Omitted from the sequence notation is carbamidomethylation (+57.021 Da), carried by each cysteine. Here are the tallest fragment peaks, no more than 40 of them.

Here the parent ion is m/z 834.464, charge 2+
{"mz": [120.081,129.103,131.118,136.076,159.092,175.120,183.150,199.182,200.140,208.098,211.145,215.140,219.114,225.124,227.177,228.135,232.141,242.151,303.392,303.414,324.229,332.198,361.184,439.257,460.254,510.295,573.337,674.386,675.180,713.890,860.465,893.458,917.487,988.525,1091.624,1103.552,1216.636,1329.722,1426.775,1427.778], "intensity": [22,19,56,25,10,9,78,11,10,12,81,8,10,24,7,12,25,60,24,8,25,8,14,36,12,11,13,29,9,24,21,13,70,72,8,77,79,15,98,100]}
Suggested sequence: LQPLLDAGWTLVEGR (0.99)
Formula: C76H122N20O22 | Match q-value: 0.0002 | Observed mass: 1666.913 Da
Fragment assignments: 1427.778: y13 isotope | 1426.775: y13 | 211.145: internal-PL | 1216.636: y11 | 183.150: internal-PL-CO | 1103.552: y10 | 988.525: y9 | 917.487: y8 | 242.151: b2 | 439.257: internal-PLLD | 674.386: y6 | 232.141: y2 | 324.229: internal-PLL | 713.890: y13^2+ | 225.124: b2-NH3 | 860.465: y7 | 1329.722: y12 | 361.184: y3 | 573.337: y5 | 460.254: y4 | 199.182: internal-LL-CO | 510.295: internal-PLLDA | 159.092: imm(W) | 175.120: y1 | 215.140: internal-TL | 227.177: internal-LL

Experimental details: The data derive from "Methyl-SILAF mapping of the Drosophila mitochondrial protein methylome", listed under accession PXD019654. Organism(s): Drosophila melanogaster. The protein sample was treated with trypsin for digestion. The data were collected using HCD fragmentation.